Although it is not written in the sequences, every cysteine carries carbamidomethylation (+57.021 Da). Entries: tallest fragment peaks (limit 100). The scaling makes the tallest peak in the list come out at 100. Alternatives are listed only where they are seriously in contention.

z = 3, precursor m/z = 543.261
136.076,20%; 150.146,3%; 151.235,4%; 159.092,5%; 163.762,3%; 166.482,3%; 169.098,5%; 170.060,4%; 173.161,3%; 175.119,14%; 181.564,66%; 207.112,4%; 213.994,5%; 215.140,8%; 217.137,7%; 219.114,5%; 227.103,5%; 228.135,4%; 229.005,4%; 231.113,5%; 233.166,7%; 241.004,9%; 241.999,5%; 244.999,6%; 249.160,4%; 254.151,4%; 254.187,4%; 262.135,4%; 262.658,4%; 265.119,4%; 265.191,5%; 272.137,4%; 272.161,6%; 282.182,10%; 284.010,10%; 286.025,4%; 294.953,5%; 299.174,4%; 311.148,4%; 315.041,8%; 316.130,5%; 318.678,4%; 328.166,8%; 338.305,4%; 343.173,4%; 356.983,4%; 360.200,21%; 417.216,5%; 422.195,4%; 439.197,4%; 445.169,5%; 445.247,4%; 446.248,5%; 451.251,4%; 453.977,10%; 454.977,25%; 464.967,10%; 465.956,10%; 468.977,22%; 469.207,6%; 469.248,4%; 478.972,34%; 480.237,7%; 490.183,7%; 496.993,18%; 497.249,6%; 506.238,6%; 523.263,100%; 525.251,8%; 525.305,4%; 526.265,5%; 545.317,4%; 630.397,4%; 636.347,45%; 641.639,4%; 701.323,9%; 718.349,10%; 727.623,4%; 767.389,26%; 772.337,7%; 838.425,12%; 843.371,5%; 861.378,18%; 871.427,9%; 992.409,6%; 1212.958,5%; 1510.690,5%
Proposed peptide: WEEPFTAMIYANR - secure
Modified residues: none
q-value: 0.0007
Source protein: Phosphatidyl-N-methylethanolamine N-methyltransferase (OPI3, P05375)
Protein's organism: Saccharomyces cerevisiae
Ions assigned: y4 (523.263), y5 (636.347), y6 (767.389), y3 (360.200), imm(Y) (136.076), b7 (861.378), y1 (175.119), y7 (838.425), b6-H2O (772.337), y4-NH3 (506.238), b2 (316.130), int. PFTA (417.216), b3 (445.169), b7-H2O (843.371), imm(W) (159.092), y3-NH3 (343.173), y2-NH3 (272.137), y4++ (262.135), y5++ (318.678)

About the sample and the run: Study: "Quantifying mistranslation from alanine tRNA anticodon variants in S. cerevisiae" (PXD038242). The sample was obtained from Saccharomyces cerevisiae. Peptides were produced with trypsin as the protease. Precursors were fragmented using HCD; instrument: Orbitrap Eclipse.